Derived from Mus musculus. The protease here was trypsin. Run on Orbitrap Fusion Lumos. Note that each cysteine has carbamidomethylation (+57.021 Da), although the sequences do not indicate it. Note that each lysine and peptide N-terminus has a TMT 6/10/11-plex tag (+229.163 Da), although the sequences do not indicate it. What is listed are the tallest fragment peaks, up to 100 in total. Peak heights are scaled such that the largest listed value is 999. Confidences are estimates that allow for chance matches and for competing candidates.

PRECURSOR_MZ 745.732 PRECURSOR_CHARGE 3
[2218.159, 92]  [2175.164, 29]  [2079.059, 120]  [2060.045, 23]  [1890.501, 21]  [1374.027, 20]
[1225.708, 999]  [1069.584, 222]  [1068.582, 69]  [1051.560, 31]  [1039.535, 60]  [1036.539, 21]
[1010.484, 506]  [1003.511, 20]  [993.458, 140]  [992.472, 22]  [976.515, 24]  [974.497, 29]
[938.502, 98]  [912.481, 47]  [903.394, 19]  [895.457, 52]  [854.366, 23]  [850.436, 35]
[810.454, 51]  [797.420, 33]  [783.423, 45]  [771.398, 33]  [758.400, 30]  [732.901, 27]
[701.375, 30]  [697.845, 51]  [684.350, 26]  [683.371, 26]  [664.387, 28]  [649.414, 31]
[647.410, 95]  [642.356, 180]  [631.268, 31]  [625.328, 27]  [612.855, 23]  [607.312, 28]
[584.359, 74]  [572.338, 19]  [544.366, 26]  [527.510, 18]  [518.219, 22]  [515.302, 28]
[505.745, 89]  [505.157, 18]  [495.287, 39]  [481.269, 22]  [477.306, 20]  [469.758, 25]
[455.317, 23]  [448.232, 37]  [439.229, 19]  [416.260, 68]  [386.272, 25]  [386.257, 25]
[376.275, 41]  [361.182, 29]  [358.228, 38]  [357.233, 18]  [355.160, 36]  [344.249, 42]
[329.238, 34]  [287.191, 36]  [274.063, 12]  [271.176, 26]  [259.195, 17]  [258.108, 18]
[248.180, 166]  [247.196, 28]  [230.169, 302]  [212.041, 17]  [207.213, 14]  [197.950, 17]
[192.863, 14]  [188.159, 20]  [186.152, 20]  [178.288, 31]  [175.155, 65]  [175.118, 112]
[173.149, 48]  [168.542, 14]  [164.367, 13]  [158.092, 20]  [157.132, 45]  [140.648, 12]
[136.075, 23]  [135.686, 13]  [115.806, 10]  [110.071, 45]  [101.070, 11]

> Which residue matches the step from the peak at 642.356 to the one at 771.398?
A difference of 129.042 is observed; it matches glutamate (E), residue mass 129.043.

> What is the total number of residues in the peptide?
A total of 15 residues.

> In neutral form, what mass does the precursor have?
Neutral mass = 3 × (m/z − 1.00728) = 2234.174 Da.

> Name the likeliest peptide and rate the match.
RGEEGHDPKEPEQLR
Reliability: 0.99

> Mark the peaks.
m/z 101.070: imm(Q)
m/z 110.071: imm(H)
m/z 158.092: y1-NH3
m/z 175.118: y1
m/z 230.169: intact tag
m/z 258.108: internal EQ
m/z 271.176: y2-NH3
m/z 355.160: internal PEQ
m/z 386.272: b1
m/z 416.260: y3
m/z 439.229: b6-H2O++
m/z 448.232: b6++
m/z 455.317: internal PK
m/z 505.745: b7++
m/z 572.338: b3
m/z 584.359: internal PKE
m/z 625.328: y5-NH3
m/z 642.356: y5
m/z 683.371: b4-H2O
m/z 684.350: b4-NH3
m/z 701.375: b4
m/z 732.901: b9++
m/z 758.400: b5
m/z 771.398: y6
m/z 797.420: b10++
m/z 810.454: internal PKEPE
m/z 895.457: b6
m/z 974.497: b13++
m/z 992.472: b7-H2O
m/z 993.458: b7-NH3
m/z 1010.484: b7
m/z 1225.708: y8

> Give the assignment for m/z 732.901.
That peak, m/z 732.901, is b9++: the first 9 residues (RGEEGHDPK), charge 2+.

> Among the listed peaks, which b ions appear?
b1, b3, b4, b5, b6, b7, b9, b10 and b13.